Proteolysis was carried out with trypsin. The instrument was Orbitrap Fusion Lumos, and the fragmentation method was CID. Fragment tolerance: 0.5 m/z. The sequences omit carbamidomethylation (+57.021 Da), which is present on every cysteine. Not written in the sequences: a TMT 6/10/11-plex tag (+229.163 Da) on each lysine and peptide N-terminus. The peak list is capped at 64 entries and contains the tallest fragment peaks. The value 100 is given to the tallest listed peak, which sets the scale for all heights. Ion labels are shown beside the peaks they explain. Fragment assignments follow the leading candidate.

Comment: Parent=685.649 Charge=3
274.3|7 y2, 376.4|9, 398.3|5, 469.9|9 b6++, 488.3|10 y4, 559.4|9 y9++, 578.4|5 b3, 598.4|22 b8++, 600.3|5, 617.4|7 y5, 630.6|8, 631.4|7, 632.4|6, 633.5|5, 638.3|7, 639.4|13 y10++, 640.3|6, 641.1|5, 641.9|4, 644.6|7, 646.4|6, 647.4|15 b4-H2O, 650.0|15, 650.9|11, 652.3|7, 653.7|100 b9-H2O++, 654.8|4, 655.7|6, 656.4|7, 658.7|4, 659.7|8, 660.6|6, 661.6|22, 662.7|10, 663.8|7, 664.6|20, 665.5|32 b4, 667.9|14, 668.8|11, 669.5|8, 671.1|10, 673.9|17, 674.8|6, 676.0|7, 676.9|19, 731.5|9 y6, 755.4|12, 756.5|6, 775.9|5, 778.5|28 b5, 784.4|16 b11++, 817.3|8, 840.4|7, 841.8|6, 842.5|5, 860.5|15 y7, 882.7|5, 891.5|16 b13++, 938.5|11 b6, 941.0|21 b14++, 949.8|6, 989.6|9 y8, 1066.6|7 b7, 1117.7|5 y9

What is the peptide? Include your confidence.
1. STCSLCQEENEDVVR: 0.99

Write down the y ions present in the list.
y2, y4, y5, y6, y7, y8, y9 and y10.

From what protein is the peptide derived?
28S rRNA (cytosine-C(5))-methyltransferase (NSUN5, Q96P11), residues 357 to 371.

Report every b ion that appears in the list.
b3, b4, b5, b6, b7, b8, b11, b13 and b14.

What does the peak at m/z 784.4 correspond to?
The peak at m/z 784.4 belongs to b11++, i.e. the first 11 residues (STCSLCQEENE), charge 2+.